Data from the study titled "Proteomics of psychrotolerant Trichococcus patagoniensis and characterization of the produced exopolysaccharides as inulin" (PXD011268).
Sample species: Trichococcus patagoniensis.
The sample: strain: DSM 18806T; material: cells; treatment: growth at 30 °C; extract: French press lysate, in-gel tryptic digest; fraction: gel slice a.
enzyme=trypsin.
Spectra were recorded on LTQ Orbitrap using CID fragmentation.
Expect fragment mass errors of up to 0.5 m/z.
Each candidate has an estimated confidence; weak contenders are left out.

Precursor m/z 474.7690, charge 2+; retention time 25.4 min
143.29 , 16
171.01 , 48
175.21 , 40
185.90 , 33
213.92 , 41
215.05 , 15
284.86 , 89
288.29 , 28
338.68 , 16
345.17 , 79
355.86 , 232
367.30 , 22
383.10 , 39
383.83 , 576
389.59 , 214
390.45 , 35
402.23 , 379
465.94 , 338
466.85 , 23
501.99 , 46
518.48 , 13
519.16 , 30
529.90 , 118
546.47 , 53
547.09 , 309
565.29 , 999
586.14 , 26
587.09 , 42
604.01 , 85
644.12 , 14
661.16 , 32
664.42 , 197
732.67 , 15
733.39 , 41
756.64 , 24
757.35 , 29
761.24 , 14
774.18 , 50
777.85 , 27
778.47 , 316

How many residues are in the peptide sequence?
9 residues long.

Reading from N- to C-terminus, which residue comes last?
Arginine, symbol R.

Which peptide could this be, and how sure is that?
GLNVYGGIR 0.99

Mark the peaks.
175.21 y1, 288.29 y2, 345.17 y3, 402.23 y4, 565.29 y5, 664.42 y6, 778.47 y7, 389.59 y7 2+, 171.01 b2, 284.86 b3, 547.09 b5, 604.01 b6, 661.16 b7, 774.18 b8, 586.14 b6-H2O, 587.09 b6-NH3, 757.35 b8-NH3, 519.16 a5, 465.94 parent-H2O 2+

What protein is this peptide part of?
Formate acetyltransferase (C8U37_10680, A0A2T5IM95), residues 102 to 110.